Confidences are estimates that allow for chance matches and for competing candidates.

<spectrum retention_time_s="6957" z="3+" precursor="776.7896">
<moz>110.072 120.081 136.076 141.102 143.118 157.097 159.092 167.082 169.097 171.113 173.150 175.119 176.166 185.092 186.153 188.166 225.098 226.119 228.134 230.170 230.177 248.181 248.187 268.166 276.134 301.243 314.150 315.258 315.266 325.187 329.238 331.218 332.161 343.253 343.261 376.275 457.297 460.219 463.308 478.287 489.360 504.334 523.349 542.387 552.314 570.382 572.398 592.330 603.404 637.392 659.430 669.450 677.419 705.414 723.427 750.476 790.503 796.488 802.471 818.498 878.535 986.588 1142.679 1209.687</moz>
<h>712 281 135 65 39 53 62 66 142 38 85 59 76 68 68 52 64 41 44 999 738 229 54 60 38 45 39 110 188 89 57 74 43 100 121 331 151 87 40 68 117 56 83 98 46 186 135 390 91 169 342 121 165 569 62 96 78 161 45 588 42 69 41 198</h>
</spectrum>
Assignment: (tmt)-TFNLIPAVGLNVHSM(ox)LK(tmt), very strong
Modifications: a TMT 6/10/11-plex tag on the N-terminus, oxidation on M15 and a TMT 6/10/11-plex tag on K17
Formula: C101[13C]8H180N24[15N]2O27S
Intensity explained: 56%
Backbone bonds with an ion: 10 of 16
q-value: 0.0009
Protein match: Large ribosomal subunit protein uL4m (MRPL4, Q9BYD3)
Location: 239-255
Organism: Homo sapiens
Residues the ladder does not order: P6-A7, V8-G9, L10-H13, S14-M15
What each peak is:
| m/z | ion |
|---|---|
| 110.072 | Imm-H |
| 120.081 | Imm-F |
| 228.134 | int. AVG |
| 230.170 | tag ion |
| 268.166 | int. PAV |
| 325.187 | int. PAVG |
| 331.218 | b1+ |
| 376.275 | y1+ |
| 478.287 | b2+ |
| 489.360 | y2+ |
| 552.314 | int. PAVGLN |
| 572.398 | y3-CH4SO+ |
| 592.330 | b3+ |
| 659.430 | y4-CH4SO+ |
| 677.419 | a4+ |
| 705.414 | b4+ |
| 723.427 | y4+ |
| 790.503 | a5+ |
| 796.488 | y5-CH4SO+ |
| 818.498 | b5+ |
| 986.588 | b7+ |
| 1142.679 | b9+ |

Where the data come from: In terms of species, the sample is from Homo sapiens. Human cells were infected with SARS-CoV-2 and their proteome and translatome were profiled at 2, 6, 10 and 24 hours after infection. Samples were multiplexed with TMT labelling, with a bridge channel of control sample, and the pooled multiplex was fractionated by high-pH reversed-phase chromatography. Sample conditions: run type: fraction series; material: cells; fraction: 8. Protein digestion was performed with trypsin. Acquisition details: instrument Q Exactive HF, fragmentation HCD.